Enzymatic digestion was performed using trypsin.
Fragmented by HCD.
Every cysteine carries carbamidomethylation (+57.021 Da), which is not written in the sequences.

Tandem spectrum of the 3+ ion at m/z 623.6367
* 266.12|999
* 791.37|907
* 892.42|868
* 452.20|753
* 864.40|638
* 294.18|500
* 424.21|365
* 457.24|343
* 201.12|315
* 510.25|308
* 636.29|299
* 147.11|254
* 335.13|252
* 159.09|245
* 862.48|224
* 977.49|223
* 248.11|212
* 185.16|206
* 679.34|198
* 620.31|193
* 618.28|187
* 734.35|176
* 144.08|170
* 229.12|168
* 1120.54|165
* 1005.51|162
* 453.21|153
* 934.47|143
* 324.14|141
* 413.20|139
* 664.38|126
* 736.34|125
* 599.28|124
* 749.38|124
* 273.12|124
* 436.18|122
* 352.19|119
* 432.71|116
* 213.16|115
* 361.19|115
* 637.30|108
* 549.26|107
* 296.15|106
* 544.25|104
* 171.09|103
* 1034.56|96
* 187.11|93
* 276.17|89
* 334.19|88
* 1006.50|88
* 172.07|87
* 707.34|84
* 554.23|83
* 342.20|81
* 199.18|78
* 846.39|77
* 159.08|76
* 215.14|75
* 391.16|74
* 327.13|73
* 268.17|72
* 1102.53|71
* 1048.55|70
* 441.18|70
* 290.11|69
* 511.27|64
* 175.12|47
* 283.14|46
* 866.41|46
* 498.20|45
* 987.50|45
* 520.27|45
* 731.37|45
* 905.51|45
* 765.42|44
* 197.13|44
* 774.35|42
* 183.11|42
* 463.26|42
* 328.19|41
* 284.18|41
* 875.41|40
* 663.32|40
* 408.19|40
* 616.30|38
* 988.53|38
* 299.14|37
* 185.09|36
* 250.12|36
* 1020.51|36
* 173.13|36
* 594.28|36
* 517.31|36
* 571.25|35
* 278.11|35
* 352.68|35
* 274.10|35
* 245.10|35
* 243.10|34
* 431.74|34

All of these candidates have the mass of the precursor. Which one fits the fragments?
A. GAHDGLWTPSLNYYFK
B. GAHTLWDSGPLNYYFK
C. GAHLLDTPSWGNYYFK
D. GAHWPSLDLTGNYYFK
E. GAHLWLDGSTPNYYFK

Option D, GAHWPSLDLTGNYYFK.

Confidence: high, 99%
Peak identities:
y1 147.11
int TG 159.08
Imm-W 159.09
int GN 172.07
int SL-CO 173.13
int SL-H2O 183.11
int PS 185.09
int LT-H2O 197.13
int SL 201.12
int LT 215.14
int LD 229.12
b3-H2O 248.11
int NY-CO 250.12
b3 266.12
int TGN 273.12
y2-H2O 276.17
int NY 278.11
y2 294.18
int HW-CO 296.15
int YY-CO 299.14
int HW 324.14
int YY 327.13
int GNY 335.13
int PSLD 413.20
a4 424.21
b8++ 432.71
int TGNY 436.18
int NYY 441.18
b4 452.20
y3 457.24
int GNYY 498.20
b5 549.26
b12-H2O++ 616.30
b6-H2O 618.28
y4 620.31
b6 636.29
b7-H2O 731.37
y5 734.35
b7 749.38
y6-NH3 774.35
y6 791.37
b8-H2O 846.39
b8 864.40
y7-NH3 875.41
y7 892.42
b9 977.49
y8-H2O 987.50
y8 1005.51
y9-H2O 1102.53
y9 1120.54
Looks chimeric with: VLEILGFEQAK [z=2] - b2 213.16, b3 342.20, y6 679.34, y8 905.51, y9 1034.56